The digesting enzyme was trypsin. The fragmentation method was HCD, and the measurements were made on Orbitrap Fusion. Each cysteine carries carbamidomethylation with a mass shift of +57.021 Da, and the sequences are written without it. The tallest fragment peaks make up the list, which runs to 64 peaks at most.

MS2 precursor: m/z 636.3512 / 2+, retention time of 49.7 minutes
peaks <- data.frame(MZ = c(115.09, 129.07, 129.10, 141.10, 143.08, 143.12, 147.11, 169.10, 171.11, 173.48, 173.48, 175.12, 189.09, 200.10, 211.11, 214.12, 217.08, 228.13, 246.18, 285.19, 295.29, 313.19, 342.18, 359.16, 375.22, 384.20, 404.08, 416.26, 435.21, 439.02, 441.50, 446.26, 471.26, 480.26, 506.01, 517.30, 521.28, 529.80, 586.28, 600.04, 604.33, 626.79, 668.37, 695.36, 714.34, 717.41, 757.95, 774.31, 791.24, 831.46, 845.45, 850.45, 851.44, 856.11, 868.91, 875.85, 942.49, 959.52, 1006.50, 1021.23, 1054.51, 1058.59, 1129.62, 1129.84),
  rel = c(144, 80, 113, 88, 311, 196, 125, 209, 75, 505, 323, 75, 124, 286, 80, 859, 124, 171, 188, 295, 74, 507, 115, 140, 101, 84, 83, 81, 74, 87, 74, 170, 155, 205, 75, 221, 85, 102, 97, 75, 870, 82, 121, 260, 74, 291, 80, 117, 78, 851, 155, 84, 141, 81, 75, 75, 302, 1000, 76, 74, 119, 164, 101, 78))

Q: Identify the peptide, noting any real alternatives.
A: AAAVQNISAAEVK [firm, 99%]

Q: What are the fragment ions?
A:
mz,ion
115.09,a2
129.10,y1-H2O
143.08,b2
143.12,internal AV-CO
147.11,y1
171.11,internal AV
214.12,b3
228.13,internal VQ
246.18,y2
285.19,a4
313.19,b4
342.18,internal VQN
359.16,internal SAAE
375.22,y3
446.26,y4
471.26,y9-H2O++
480.26,y9++
517.30,y5
521.28,y10-NH3++
529.80,y10++
604.33,y6
668.37,b7
717.41,y7
831.46,y8
942.49,y9-NH3
959.52,y9
1058.59,y10
1129.62,y11

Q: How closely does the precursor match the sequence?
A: The theoretical value, m/z 636.3513, yields a relative error of -0.2 ppm.

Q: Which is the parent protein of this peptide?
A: Polyprotein of EF-Ts, chloroplastic (PETs, A8J637), residues 554 to 566.

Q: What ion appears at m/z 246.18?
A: It is y2 at m/z 246.18: the last 2 residues (VK), charge 1+.